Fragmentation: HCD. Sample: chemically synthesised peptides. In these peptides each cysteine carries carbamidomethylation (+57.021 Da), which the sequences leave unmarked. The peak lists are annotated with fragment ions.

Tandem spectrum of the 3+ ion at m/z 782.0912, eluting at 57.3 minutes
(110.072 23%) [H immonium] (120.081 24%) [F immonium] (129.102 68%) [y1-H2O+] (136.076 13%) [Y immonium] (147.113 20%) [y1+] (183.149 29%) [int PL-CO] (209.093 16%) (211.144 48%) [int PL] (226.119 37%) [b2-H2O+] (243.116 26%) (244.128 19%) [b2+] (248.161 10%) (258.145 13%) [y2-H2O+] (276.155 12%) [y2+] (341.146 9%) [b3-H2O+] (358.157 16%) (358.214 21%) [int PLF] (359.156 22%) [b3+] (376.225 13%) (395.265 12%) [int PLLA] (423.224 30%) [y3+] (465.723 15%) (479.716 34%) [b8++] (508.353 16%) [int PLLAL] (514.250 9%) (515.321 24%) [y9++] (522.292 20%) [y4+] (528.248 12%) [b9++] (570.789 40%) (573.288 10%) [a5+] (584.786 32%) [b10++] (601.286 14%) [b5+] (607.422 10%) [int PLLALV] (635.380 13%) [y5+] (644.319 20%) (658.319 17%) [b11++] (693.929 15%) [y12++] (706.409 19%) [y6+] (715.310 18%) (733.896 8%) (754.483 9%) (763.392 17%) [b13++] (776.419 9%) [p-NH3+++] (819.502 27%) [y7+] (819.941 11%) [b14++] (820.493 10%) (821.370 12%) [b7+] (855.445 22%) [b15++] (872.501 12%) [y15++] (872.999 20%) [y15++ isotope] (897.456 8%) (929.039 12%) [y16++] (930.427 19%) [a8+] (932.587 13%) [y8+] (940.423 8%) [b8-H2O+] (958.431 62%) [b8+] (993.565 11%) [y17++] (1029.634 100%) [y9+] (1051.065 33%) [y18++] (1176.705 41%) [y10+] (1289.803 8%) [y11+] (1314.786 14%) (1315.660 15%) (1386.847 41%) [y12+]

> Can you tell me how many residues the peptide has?
20 residues in total.

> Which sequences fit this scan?
DKDEIYGHPLFPLLALVFEK, confident

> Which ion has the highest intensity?
Peak at m/z 1029.634, assigned y9+: the last 9 residues (PLLALVFEK), charge 1+.